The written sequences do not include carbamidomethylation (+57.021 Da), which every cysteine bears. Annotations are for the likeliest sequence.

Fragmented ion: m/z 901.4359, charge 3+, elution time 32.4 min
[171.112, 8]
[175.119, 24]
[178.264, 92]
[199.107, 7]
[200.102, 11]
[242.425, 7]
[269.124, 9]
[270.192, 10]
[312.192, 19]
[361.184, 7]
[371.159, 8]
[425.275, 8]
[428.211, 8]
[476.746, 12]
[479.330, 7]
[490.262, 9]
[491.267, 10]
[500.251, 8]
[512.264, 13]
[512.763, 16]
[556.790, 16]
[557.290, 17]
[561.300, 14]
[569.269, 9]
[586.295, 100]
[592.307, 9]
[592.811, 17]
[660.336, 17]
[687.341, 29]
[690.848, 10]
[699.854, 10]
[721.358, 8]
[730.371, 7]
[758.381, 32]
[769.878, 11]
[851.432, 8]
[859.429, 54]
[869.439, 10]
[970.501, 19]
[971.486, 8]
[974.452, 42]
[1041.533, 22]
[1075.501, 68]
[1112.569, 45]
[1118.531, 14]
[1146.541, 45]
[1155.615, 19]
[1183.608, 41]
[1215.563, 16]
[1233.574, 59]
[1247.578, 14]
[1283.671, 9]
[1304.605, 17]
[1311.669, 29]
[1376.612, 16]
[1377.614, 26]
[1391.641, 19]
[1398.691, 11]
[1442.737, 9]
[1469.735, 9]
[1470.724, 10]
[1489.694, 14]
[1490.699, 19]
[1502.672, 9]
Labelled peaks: {"y1": 175.119, "AQ internal": 200.102, "b2": 270.192, "y3": 361.184, "b9-H2O++": 476.746, "b10-H2O++": 512.264, "b10-H2O++ 13C": 512.763, "b11++": 556.790, "b11++ 13C": 557.290, "y6-NH3": 569.269, "y6": 586.295, "b12++": 592.307, "y7": 687.341, "b14-H2O++": 690.848, "b14++": 699.854, "y8": 758.381, "b16-H2O++": 769.878, "b8-H2O": 851.432, "y9": 859.429, "b9": 970.501, "y10": 974.452, "b10": 1041.533, "y11": 1075.501, "b11": 1112.569, "y12": 1146.541, "a12": 1155.615, "b12": 1183.608, "y13-H2O": 1215.563, "y13": 1233.574, "a13": 1283.671, "y14": 1304.605, "b13": 1311.669, "y15": 1391.641, "b14": 1398.691, "b15": 1469.735, "y16-NH3": 1502.672}
Proposed peptides:
1. LRAPEQSSTAAAQSASATDTATPGAADR (99%)
Mods: none | Theoretical neutral mass: 2701.2903 Da | Precursor mass error: -1.6 ppm | Matched intensity: 68% | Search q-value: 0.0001 | Protein match: CaM kinase-like vesicle-associated protein (CAMKV, A0A096NBQ4) | Observed mass: 2701.286 Da | Order taken from the database: L1-R2, A3-T9, P23-A25, A26-D27
Likely interfering peptide: TPIIEEEQNNAANTQK, 2+, precursor 900.44. Ions: b2 199.107, b3 312.192, b4 425.275, y4 490.262, y5 561.300

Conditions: Sample details: organism: Papio (baboon). The protease here was trypsin. Mass spectrometer: Orbitrap Fusion Lumos. Fragmentation method: HCD.